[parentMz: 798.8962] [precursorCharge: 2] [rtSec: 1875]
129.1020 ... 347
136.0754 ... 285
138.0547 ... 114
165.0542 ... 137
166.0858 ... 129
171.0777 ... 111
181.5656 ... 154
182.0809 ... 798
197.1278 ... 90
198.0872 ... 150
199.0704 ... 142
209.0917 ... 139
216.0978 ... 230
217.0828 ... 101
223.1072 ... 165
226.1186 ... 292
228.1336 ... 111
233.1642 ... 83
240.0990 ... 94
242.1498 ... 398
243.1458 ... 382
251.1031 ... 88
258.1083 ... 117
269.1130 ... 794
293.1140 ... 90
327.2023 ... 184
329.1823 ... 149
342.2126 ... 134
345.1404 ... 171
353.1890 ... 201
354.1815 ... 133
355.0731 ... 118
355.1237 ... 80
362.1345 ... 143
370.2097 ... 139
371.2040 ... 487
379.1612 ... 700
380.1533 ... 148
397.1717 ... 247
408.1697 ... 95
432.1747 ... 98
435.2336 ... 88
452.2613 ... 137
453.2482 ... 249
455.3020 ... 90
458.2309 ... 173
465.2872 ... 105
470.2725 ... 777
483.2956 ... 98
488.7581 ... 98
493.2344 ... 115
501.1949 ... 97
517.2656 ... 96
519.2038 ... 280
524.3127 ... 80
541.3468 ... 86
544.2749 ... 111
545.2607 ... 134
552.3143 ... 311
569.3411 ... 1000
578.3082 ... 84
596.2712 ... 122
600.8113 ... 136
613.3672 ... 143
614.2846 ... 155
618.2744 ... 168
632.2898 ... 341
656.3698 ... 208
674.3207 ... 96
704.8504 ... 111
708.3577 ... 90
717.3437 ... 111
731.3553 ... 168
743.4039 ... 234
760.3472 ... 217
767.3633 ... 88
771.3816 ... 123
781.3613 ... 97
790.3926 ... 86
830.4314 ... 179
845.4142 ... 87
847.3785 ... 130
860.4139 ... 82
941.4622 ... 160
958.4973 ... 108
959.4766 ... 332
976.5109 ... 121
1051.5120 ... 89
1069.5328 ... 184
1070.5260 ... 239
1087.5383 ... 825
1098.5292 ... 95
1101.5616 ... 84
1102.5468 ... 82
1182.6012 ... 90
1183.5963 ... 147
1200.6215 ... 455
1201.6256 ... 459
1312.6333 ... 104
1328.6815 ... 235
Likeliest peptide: NKQVVSSSEQLQSY
Certainty: 99%
Modifications: none | Elemental formula: C67H109N19O26 | Precursor mass error: -0.8 ppm | Backbone bonds with an ion: 12 of 13 | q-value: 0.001
Labelled peaks: [(136.0754, "Imm-Y"), (182.0809, "y1+"), (198.0872, "internal QS-H2O"), (199.0704, "internal SE-H2O"), (216.0978, "internal QS"), (217.0828, "internal SE"), (226.1186, "b2-NH3+"), (228.1336, "internal QV"), (240.0990, "internal EQ-H2O"), (242.1498, "internal QL"), (243.1458, "b2+"), (251.1031, "y2-H2O+"), (258.1083, "internal EQ"), (269.1130, "y2+"), (327.2023, "internal QVV"), (329.1823, "internal LQS"), (345.1404, "internal SEQ"), (353.1890, "b3-H2O+"), (370.2097, "internal QLQ"), (371.2040, "b3+"), (379.1612, "y3-H2O+"), (397.1717, "y3+"), (432.1747, "internal SSEQ"), (452.2613, "b4-H2O+"), (453.2482, "b4-NH3+"), (470.2725, "b4+"), (493.2344, "y4-NH3+"), (541.3468, "a5+"), (544.2749, "b10++"), (552.3143, "b5-NH3+"), (569.3411, "b5+"), (600.8113, "b11++"), (656.3698, "b6+"), (708.3577, "b13++"), (743.4039, "b7+"), (767.3633, "y6+"), (830.4314, "b8+"), (941.4622, "b9-H2O+"), (959.4766, "b9+"), (1069.5328, "b10-H2O+"), (1087.5383, "b10+"), (1182.6012, "b11-H2O+"), (1183.5963, "b11-NH3+"), (1200.6215, "b11+"), (1201.6256, "b11+ isotope"), (1328.6815, "b12+")]

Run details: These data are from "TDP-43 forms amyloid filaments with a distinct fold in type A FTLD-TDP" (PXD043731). Taxonomy: Homo sapiens. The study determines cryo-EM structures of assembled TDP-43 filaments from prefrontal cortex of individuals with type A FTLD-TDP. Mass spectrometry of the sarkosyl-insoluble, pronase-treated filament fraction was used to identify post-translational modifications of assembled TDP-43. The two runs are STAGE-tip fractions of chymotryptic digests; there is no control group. The digesting enzyme was chymotrypsin. MS/MS on Orbitrap Eclipse, fragmentation by HCD.